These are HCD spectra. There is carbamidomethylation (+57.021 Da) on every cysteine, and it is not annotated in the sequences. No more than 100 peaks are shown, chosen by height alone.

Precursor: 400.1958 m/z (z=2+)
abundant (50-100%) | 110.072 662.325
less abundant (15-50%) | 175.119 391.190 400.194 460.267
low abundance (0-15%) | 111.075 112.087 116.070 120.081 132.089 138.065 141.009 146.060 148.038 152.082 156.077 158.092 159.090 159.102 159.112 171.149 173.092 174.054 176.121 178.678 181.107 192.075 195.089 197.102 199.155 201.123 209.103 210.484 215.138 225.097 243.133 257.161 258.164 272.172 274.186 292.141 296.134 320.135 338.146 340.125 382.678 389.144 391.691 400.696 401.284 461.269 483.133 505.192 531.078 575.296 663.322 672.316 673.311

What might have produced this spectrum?
HSDWVR
ID confidence: 0.98

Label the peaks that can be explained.
ion	m/z
imm. H	110.072
y5	662.325
y1	175.119
y3	460.267
parent++	400.194
parent-H2O++	391.190
y5 isotope	663.322
y4	575.296
b2	225.097
parent-H2O++ isotope	391.691
y2	274.186
parent++ isotope	400.696
y2-NH3	257.161
b3	340.125
y3 isotope	461.269
y1-NH3	158.092
y2-NH3 isotope	258.164
imm. H isotope	111.075
imm. W	159.090
a2	197.102
int(SDW)	389.144
imm. R-NH3	112.087
y1 isotope	176.121